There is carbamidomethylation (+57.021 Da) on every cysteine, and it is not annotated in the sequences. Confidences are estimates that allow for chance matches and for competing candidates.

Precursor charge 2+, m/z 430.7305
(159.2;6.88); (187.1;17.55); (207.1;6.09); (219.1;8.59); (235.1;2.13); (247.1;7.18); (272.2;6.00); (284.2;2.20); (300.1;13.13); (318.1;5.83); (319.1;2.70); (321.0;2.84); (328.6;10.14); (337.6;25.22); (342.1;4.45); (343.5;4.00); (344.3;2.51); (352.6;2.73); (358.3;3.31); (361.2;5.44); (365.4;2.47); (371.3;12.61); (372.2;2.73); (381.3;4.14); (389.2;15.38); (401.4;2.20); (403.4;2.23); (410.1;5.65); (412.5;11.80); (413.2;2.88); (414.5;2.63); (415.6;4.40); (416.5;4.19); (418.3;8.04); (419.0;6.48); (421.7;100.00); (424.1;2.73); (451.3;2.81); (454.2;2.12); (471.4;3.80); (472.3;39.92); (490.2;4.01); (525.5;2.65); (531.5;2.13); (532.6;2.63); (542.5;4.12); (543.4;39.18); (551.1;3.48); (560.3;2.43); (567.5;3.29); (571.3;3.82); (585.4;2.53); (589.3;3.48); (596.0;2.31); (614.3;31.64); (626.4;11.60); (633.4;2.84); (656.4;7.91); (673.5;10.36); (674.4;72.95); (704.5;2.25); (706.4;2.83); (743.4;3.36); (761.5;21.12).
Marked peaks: 272.2 -> y2 +SR(+10) | 371.3 -> y3 +V | 472.3 -> y4 +T | 543.4 -> y5 +A | 674.4 -> y6 +M | 337.6 -> y6++ | 761.5 -> y7 +S | 187.1 -> b2 +VS | 318.1 -> b3 +M | 389.2 -> b4 +A | 490.2 -> b5 +T | 589.3 -> b6 +V | 656.4 -> y6-H2O | 743.4 -> y7-H2O | 300.1 -> b3-H2O | 571.3 -> b6-H2O | 159.2 -> a2 | 421.7 -> p-H2O++ | 372.2 -> y3 isotope
Best hit: VSMATVSR(+10)
Probability: 99%
Modifications: a heavy SILAC label on R8
Formula: C28[13C]6H63N7[15N]4O12S
Calculated mass: 859.4461 Da
Mass error: +0.4 ppm
Intensity explained: 65%
Bonds covered: 6 of 7
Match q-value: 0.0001
From protein: Catabolite control protein A (ccpA, P67655)
Protein positions: 14-21
Taxon: Staphylococcus aureus
Neutral mass: 859.446 Da

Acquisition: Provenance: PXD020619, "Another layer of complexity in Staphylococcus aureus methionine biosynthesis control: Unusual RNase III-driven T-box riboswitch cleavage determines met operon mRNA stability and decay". Sample source (organism): Staphylococcus aureus subsp. aureus str. Newman. The peptides result from digestion with trypsin. Fragmentation: CID. Low-resolution MS/MS; allow 0.5 m/z on fragment masses.